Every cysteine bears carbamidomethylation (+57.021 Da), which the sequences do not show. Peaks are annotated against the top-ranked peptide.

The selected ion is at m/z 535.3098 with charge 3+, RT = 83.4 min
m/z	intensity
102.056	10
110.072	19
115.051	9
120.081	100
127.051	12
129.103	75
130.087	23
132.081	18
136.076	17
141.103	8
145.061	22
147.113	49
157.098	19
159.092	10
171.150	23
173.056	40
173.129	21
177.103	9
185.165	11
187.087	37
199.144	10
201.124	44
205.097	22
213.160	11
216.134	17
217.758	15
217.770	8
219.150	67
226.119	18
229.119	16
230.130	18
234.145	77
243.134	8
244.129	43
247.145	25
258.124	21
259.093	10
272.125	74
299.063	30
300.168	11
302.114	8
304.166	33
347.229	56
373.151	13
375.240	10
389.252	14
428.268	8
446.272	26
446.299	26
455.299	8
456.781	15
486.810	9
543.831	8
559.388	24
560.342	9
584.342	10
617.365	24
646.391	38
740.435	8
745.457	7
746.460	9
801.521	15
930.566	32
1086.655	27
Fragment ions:
147.113	y1
234.145	y2
347.229	y3
446.299	y4
559.388	y5
801.521	y6
930.566	y7
1086.655	y9
543.831	y9^2+
617.365	y10^2+
173.056	b2
272.125	b3
129.103	y1-H2O
130.087	y1-NH3
216.134	y2-H2O
456.781	y7-H2O^2+
145.061	a2
244.129	a3
157.098	internal-GV
171.150	internal-VV-CO
173.129	internal-LS-CO
177.103	internal-FG-CO
185.165	internal-LV-CO
199.144	internal-VV
201.124	internal-LS
205.097	internal-FG
213.160	internal-LV
219.150	internal-VF-CO
229.119	internal-VE
247.145	internal-VF
304.166	internal-VFG
455.299	internal-K[GG]LV
584.342	internal-VEK[GG]L
102.056	immonium E
120.081	immonium F
Suggested sequence: DGVVFGVEK[GG]LVLSK - secure
Modifications: a diglycine remnant of ubiquitin on K9
Molecular formula: C73H122N18O22
Error: +5.9 ppm
Explained intensity: 72%
Cleavages seen: 11 of 13
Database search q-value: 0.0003
Protein match: Proteasome subunit alpha type-3 (PSMA3, P25788)
Location: 44-57
Taxon: Homo sapiens
Order taken from the database: D1-G2, G6-V7

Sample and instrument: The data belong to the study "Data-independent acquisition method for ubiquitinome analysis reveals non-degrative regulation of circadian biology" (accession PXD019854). Species of origin: Homo sapiens. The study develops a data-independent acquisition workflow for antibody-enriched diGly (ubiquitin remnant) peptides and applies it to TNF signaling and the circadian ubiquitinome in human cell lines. Sample details: strain: U2OS; material: cells; treatment: MG132 (proteasome inhibitor); dose: 10 µM; time: 4 h; medium: DMEM with 10% fetal bovine serum; extract: diGly (K-ε-GG) antibody enrichment; fraction: pool P2. Digestion of the proteins employed trypsin. Precursors were fragmented using HCD; instrument: Q Exactive.